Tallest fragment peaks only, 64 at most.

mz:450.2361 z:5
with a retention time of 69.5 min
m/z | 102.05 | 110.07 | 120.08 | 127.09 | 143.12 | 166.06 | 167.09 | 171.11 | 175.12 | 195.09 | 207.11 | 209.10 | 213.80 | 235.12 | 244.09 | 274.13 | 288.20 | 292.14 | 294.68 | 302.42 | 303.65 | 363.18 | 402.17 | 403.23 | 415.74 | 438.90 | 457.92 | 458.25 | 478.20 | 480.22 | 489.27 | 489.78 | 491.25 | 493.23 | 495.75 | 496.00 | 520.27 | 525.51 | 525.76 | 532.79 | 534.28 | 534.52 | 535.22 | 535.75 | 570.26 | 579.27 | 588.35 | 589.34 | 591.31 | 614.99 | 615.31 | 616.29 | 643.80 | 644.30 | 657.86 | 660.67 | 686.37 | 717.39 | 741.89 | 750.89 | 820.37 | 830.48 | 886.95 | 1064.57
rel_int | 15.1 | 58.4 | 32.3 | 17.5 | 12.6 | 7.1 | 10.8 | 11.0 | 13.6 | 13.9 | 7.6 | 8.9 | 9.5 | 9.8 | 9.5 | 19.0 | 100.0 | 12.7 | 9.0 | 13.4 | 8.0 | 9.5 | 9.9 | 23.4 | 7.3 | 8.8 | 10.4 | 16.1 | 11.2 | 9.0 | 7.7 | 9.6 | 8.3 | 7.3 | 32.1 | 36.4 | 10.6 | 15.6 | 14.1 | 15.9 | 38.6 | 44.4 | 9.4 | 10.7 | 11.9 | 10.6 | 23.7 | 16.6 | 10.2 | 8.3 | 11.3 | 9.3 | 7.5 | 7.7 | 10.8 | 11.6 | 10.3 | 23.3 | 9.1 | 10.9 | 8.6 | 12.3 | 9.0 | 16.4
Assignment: LGPHAGDVEGHLSFLEK[Carbamidomethyl]DLR
Conf.: fairly confident, 90%
Modifications: carbamidomethylation on K17; Chemical formula: C99H155N29O31; Calculated mass: 2246.1444 Da; Bond coverage: 16 of 19; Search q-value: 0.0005; Protein: Apolipoprotein A-IV (APOA4, P06727); Protein positions: 329-348
Assigned peaks: y1 (175.12) | y2 (288.20) | y3 (403.23) | y4 (588.35) | y4++ (294.68) | y5 (717.39) | y6 (830.48) | y6++ (415.74) | y7++ (489.27) | y8 (1064.57) | y8++ (532.79) | y9++ (589.34) | y10++ (657.86) | y10+++ (438.90) | y11++ (686.37) | y11+++ (457.92) | y12++ (750.89) | y15+++ (591.31) | y16+++ (614.99) | y17+++ (660.67) | b2 (171.11) | b11++ (535.75) | y12-H2O++ (741.89) | b5-H2O (458.25) | a2 (143.12) | int(GH-CO) (167.09) | int(GH) (195.09) | int(HA) (209.10) | int(PH) (235.12) | int(AGD) (244.09) | int(GPH) (292.14) | int(GPHA) (363.18) | int(PHAGD) (478.20) | immonium E (102.05) | immonium H (110.07) | immonium F (120.08)

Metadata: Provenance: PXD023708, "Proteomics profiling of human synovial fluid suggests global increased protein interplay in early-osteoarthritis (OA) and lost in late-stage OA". Derived from Homo sapiens. The study profiles the synovial fluid proteome of patients with late-stage knee osteoarthritis (arthroplasty), early knee osteoarthritis (arthroscopy for degenerative meniscal tear) and deceased controls without knee osteoarthritis. It examines differential expression and protein co-expression across the groups. Samples were measured mainly by data-independent acquisition, with some data-dependent runs. Experimental condition: material: synovial fluid; clinical group: knee osteoarthritis. The protease here was trypsin. Spectra from Q Exactive HF-X, fragmentation method HCD.